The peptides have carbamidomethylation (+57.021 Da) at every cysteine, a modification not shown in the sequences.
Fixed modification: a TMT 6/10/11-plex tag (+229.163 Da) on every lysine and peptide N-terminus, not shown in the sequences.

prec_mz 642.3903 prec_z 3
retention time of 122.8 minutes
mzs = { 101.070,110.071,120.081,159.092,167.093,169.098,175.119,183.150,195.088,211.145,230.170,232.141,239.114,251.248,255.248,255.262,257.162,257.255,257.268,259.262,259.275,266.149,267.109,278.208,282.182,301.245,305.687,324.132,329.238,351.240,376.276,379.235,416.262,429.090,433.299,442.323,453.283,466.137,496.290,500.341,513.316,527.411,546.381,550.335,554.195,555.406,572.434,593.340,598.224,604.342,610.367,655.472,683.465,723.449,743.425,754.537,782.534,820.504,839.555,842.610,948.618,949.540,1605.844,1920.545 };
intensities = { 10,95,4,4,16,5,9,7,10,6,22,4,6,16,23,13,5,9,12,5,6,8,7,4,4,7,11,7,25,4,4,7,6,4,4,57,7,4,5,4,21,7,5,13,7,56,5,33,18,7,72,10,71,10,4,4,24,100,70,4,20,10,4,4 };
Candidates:
1. VLIQVGHEPLPPALGR, secure, 99%
Modifications: only the fixed ones; Molecular formula: C86[13C]4H150N23[15N]O22; Theoretical neutral mass: 1924.1461 Da; Precursor mass error: +1.5 ppm; Share of listed intensity explained: 79%; Bonds covered: 14 of 15; Neutral mass: 1924.149 Da; Order not fixed by the main ion series: A13-L14
Interpreted peaks: imm(Q) 101.070 | imm(H) 110.071 | int(GH-CO) 167.093 | int(PA) 169.098 | y1 175.119 | int(PL-CO) 183.150 | int(GH) 195.088 | int(PL) 211.145 | cleaved tag 230.170 | y2 232.141 | int(HE-CO) 239.114 | y5^2+ 257.162 | int(PPA) 266.149 | int(HE) 267.109 | int(PAL) 282.182 | a1 301.245 | y6^2+ 305.687 | int(GHE) 324.132 | b1 329.238 | int(LPPA) 379.235 | y4 416.262 | b2 442.323 | y5-NH3 496.290 | y5 513.316 | a3 527.411 | b3 555.406 | y6-NH3 593.340 | y6 610.367 | a4 655.472 | b4 683.465 | y7 723.449 | a5 754.537 | b5 782.534 | y8 820.504 | b6 839.555 | y9 949.540

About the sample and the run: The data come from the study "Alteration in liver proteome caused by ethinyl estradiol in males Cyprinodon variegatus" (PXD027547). The origin of the sample is Cyprinodon variegatus. Recorded for this sample: run type: fraction series; material: liver; sex: male; TMT mix: 5 ethinyl estradiol 100 ng/L pools and 5 solvent control (DMSO) pools; time: 7 days exposure. Digestion protease: trypsin. Data acquired on LTQ Orbitrap Elite.